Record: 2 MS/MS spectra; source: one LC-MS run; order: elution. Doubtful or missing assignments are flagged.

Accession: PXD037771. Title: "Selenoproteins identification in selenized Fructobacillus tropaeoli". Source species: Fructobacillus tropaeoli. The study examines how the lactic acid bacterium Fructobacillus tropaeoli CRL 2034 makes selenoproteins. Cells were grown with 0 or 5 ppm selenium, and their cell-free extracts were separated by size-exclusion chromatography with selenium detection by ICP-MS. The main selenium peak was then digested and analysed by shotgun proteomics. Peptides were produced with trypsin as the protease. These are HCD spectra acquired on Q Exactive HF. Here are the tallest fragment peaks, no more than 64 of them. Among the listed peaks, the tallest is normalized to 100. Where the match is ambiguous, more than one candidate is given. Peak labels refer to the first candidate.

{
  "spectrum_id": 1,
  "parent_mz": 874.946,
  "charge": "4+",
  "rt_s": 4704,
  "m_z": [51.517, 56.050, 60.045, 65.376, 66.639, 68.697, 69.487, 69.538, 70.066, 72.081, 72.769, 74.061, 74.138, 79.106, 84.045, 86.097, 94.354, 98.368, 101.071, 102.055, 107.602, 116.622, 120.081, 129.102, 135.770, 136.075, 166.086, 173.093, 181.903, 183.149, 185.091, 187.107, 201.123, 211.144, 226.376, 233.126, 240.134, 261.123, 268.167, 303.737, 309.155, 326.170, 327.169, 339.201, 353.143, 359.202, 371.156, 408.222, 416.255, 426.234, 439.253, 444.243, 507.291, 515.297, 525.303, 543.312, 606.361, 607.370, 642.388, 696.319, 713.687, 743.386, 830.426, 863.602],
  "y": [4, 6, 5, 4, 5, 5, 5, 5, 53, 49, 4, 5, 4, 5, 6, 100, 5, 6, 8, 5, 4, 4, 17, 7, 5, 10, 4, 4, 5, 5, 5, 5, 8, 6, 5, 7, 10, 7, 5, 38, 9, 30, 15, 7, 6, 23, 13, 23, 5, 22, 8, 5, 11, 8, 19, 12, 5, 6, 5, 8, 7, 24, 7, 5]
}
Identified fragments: y3 at 359.202, y5 at 515.297, y7 at 743.386, y8 at 830.426, b5 at 444.243, b6 at 543.312, b7 at 642.388, b3-18 at 240.134, b4-18 at 327.169, b5-18 at 426.234, b6-18 at 525.303, internal LP-28 at 183.149, internal SP at 185.091, internal VS at 187.107, internal TV at 201.123, internal LP at 211.144, internal PY-28 at 233.126, internal PY at 261.123, internal VPE at 326.170, internal PDGT at 371.156, internal PIDI at 439.253, immonium S at 60.045, immonium P at 70.066, immonium V at 72.081, immonium T at 74.061, immonium E-18 at 84.045, immonium L/I at 86.097, immonium E at 102.055, immonium Y at 136.075
Candidates:
1. GTVSVVVPEEDM[Oxidation]PYLPDGTPIDILLSPMGVPSR (confidence 0.60)
Observed mass: 3495.755 Da

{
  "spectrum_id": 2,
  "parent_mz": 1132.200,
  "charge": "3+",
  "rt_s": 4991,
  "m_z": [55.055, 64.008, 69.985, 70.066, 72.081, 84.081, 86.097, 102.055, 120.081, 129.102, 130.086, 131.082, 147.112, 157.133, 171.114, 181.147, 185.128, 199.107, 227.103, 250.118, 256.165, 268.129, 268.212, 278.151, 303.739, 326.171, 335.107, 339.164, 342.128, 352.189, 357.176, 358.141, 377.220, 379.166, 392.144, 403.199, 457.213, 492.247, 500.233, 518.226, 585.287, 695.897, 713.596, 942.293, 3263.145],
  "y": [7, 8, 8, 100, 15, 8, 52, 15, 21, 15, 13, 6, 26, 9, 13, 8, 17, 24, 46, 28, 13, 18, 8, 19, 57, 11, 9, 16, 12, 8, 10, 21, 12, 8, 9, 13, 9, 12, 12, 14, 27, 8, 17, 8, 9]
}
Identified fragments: y1 at 147.112, y2 at 278.151, y3 at 377.220, y4 at 492.247, b2 at 185.128, b3 at 256.165, b4 at 403.199, b5 at 518.226, y1-18 at 129.102, y1-17 at 130.086, a2 at 157.133, internal PT-28 at 171.114, internal PT at 199.107, internal EP at 227.103, internal PDI at 326.171, internal DEP at 342.128, internal PTSA at 357.176, internal PEM at 358.141, internal FDE at 392.144, internal PDIM at 457.213, internal PTSALD at 585.287, immonium P at 70.066, immonium V at 72.081, immonium K-17 at 84.081, immonium L/I at 86.097, immonium E at 102.055, immonium F at 120.081
Candidates:
1. ALAM[Oxidation]DPDIMLFDEPTSALDPEMVGDVLDVMK (confidence 0.90)
Chemical formula: C147H236N32O51S4 | Theoretical neutral mass: 3393.5740 Da | Observed mass: 3393.578 Da